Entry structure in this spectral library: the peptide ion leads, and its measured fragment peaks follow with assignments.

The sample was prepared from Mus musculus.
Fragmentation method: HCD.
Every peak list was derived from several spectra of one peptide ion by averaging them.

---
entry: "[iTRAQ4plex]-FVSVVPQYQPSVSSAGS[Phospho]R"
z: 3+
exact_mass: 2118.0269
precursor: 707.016
mass: [101.0715, 102.0556, 110.0718, 119.0496, 120.0811, 136.0760, 145.1086, 157.0975, 159.1133, 163.1201, 167.0817, 175.1194, 181.0977, 185.0922, 198.1239, 226.1189, 266.1505, 275.1037, 284.1356, 291.2163, 292.1300, 292.1787, 301.1627, 344.1610, 361.1862, 372.1991, 388.2668, 389.1826, 391.2468, 406.2097, 415.2122, 459.2303, 460.2698, 470.2355, 478.2793, 500.2127, 517.2420, 546.2635, 549.3528, 557.3372, 559.3376, 576.3533, 577.3484, 644.2423, 645.3321, 648.4198, 658.3864, 673.3268, 674.4194, 676.4171, 714.3574, 732.3649, 734.8444, 799.4062, 811.4041, 829.4182, 847.4294, 901.5282, 909.3836, 927.3953, 940.4509, 957.4750, 985.4735, 1120.5400]
intensity: [9, 3, 9, 3, 4, 53, 7, 4, 3, 8, 6, 8, 8, 7, 9, 58, 4, 3, 3, 7, 11, 9, 4, 2, 3, 4, 4, 13, 14, 9, 12, 7, 21, 6, 28, 6, 14, 20, 8, 3, 59, 2, 45, 4, 9, 3, 3, 3, 2, 67, 2, 13, 2, 2, 10, 100, 7, 8, 2, 19, 9, 5, 4, 10]
ion: ["immonium Q", null, null, null, "immonium F", "immonium Y", "intact tag", "internal PS-CO", null, null, "internal PS-H2O", "y(1)", null, "internal PS", "internal PQ-CO", "internal PQ", null, null, null, null, "internal QY", "b(1)", "y(3)-H3PO4", null, null, "y(4)-H3PO4", null, "internal PQY", "b(2)", null, "y(9)-H3PO4 2+", "y(5)-H3PO4", "b(3)-H2O", null, "b(3)", null, "internal PQYQ", "y(6)-H3PO4", "a(4)", null, "b(4)-H2O", null, "b(4)", "y(6)", "y(7)-H3PO4", "a(5)", null, "y(13)-H3PO4 2+", null, "b(5)", null, "y(8)-H3PO4", null, null, null, "y(9)-H3PO4", null, "b(7)", "y(9)-H2O", "y(9)", null, "y(10)-H3PO4", null, "y(11)-H3PO4"]
Match confidence: fairly confident, 90%
Runners-up: [iTRAQ4plex]-FVSVVPQYQPSVSS[Phospho]AGSR - doubtful, 5%

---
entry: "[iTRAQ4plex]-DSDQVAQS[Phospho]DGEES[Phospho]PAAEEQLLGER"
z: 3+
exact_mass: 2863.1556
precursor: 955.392
mass: [101.0712, 102.0552, 112.0508, 136.0616, 141.1019, 167.0812, 169.0968, 175.1190, 187.0719, 195.0761, 238.1175, 240.1349, 241.0816, 250.1178, 260.1369, 278.1139, 296.1223, 304.1607, 326.1434, 336.0951, 348.2368, 349.1500, 353.1099, 361.1827, 364.1972, 369.1389, 438.1986, 462.1957, 474.2664, 479.2229, 481.1658, 549.2325, 562.2583, 587.3524, 588.2468, 590.2540, 606.8127, 629.7683, 661.3323, 671.3124, 687.3121, 689.3219, 698.3876, 715.4084, 728.7957, 758.3488, 760.3586, 812.8374, 826.4446, 844.4522, 888.4205, 957.4424, 973.4943, 1044.5327, 1072.4589, 1115.5708, 1129.4855, 1212.6184, 1258.5160, 1281.6586, 1387.5669, 1410.6746, 1411.6777, 1456.6013]
intensity: [5, 7, 3, 7, 10, 6, 8, 31, 6, 3, 17, 3, 7, 11, 8, 6, 3, 6, 3, 3, 7, 7, 7, 82, 3, 3, 3, 61, 41, 3, 3, 6, 10, 23, 5, 100, 10, 3, 14, 3, 8, 87, 6, 26, 6, 3, 57, 3, 5, 39, 17, 7, 60, 63, 7, 25, 5, 20, 9, 4, 3, 6, 7, 5]
ion: ["immonium Q", "immonium E", null, null, "internal PA-CO", null, "internal PA", "y(1)", "internal GE", null, null, "internal PAA", null, null, "b(1)", null, null, "y(2)", null, "internal S[Phospho]PA", null, null, null, "y(3)", null, null, null, "b(3)", "y(4)", null, null, null, "a(4)", "y(5)", null, "b(4)", "y(11) 2+", null, "a(5)", "b(5)-H2O", null, "b(5)", "y(6)-NH3", "y(6)", null, null, "b(6)", null, "y(7)-H2O", "y(7)", "b(7)", "b(8)-H3PO4", "y(8)", "y(9)", "b(9)-H3PO4", "y(10)", "b(10)-H3PO4", "y(11)", null, null, "b(12)-H3PO4", "y(13)-H3PO4", "y(13)-H3PO4 13C", null]
Match confidence: confident, 99%

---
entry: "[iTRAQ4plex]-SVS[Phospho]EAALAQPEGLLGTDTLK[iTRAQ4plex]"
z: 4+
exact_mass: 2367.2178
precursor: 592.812
mass: [101.0715, 120.0811, 136.0760, 141.0659, 145.1102, 157.1337, 159.0920, 185.1288, 187.0716, 187.1447, 189.0878, 199.1081, 200.1028, 209.0926, 217.0819, 227.1029, 256.0928, 284.1248, 291.2163, 331.2108, 338.1344, 369.2143, 380.7206, 385.1678, 395.1564, 397.2088, 400.2326, 404.3003, 430.7969, 441.7084, 480.2458, 482.2995, 487.3402, 505.3487, 508.2402, 510.2921, 529.2764, 600.3126, 602.3708, 620.3770, 627.2555, 635.3639, 643.3556, 644.3679, 671.3506, 698.2909, 721.4233, 742.4241, 756.4451, 760.4343, 769.3271, 778.4456, 783.3938, 784.4337, 855.4734, 872.5049, 873.5170, 882.4118, 891.5292, 953.4492, 983.5322, 1043.6243, 1061.6371, 1081.5077]
intensity: [13, 8, 5, 6, 11, 7, 5, 8, 10, 6, 5, 22, 19, 6, 7, 32, 5, 61, 100, 13, 4, 30, 5, 7, 10, 26, 12, 54, 5, 5, 6, 11, 5, 46, 6, 9, 25, 35, 6, 23, 7, 12, 5, 8, 76, 33, 9, 4, 6, 28, 83, 34, 4, 29, 19, 4, 18, 29, 13, 11, 12, 7, 6, 13]
ion: ["immonium Q", null, null, null, "intact tag", "internal AL-CO", null, "internal AL", "internal EG", null, "internal TD-CO", "internal PE-CO", "internal AQ", "internal PE-H2O", "internal TD", "internal PE", null, "internal PEG", "y(1)", "b(2)", null, null, "y(6)-H2O 2+", null, null, "internal PEGL", "b(3)-H3PO4", "y(2)", null, null, null, null, "y(3)-H2O", "y(3)", null, "internal PEGLL", "b(4)-H3PO4", "b(5)-H3PO4", "y(4)-H2O", "y(4)", "b(4)", "y(11)-H2O 2+", null, "y(11) 2+", "b(6)-H3PO4", "b(5)", "y(5)", null, null, "y(6)-H2O", "b(6)", "y(6)", null, "b(7)-H3PO4", "b(8)-H3PO4", null, "y(7)-H2O", "b(7)", "y(7)", "b(8)", "b(9)-H3PO4", "y(9)-H2O", "y(9)", "b(9)"]
Match confidence: confident, 98%

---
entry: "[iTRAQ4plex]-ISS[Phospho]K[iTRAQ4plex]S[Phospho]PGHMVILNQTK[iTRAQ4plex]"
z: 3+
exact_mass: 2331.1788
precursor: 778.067
mass: [110.0716, 145.1086, 163.1196, 228.1827, 230.1985, 258.1937, 291.2155, 345.2281, 378.2370, 392.2626, 405.2615, 414.2473, 423.1818, 444.2965, 500.8006, 502.3110, 503.2957, 509.8062, 514.7993, 518.8129, 520.3218, 522.2484, 523.8036, 532.8083, 558.7955, 563.7848, 572.7917, 580.3157, 589.3243, 598.3289, 617.3407, 621.7797, 629.8583, 630.3553, 634.3644, 638.3096, 638.8640, 647.8687, 687.8481, 691.3903, 695.4084, 695.9040, 706.7479, 707.0790, 712.4183, 712.7502, 718.7521, 737.4512, 739.4008, 739.7393, 744.3884, 745.4086, 747.4484, 755.4681, 809.5160, 853.4440, 860.5336, 862.5274, 931.0209, 931.5308, 959.6008, 1002.0724, 1011.0673, 1090.6425]
intensity: [46, 67, 16, 14, 15, 21, 58, 14, 23, 58, 18, 14, 14, 21, 23, 14, 25, 42, 23, 20, 21, 12, 55, 29, 30, 13, 42, 15, 44, 20, 16, 14, 16, 18, 100, 28, 40, 20, 26, 22, 13, 15, 27, 42, 15, 60, 22, 19, 20, 30, 12, 36, 98, 33, 45, 17, 93, 15, 13, 16, 67, 13, 14, 38]
ion: ["immonium H", "intact tag", null, null, "a(1)", "b(1)", "y(1)", "b(2)", null, "y(2)", null, "b(3)-H3PO4", "internal PGHM", null, null, "y(3)-H2O", "y(3)-NH3", null, null, null, "y(3)", "internal PGHMV", null, null, null, null, "b(8)-H3PO4 2+", null, null, null, "y(4)-NH3", "b(8) 2+", null, null, "y(4)", "b(9)-H3PO4 2+", null, null, "b(10)-H3PO4 2+", "y(11) 2+", null, null, null, null, null, null, null, null, null, null, "b(11)-H3PO4 2+", "parent-H3PO4 3+", "y(5)", null, null, "b(5)-H3PO4", "y(6)", null, null, null, "y(7)", null, null, "y(8)"]
Match confidence: fairly confident, 85%
Runners-up: [iTRAQ4plex]-IS[Phospho]SK[iTRAQ4plex]S[Phospho]PGHMVILNQTK[iTRAQ4plex] - doubtful, 10%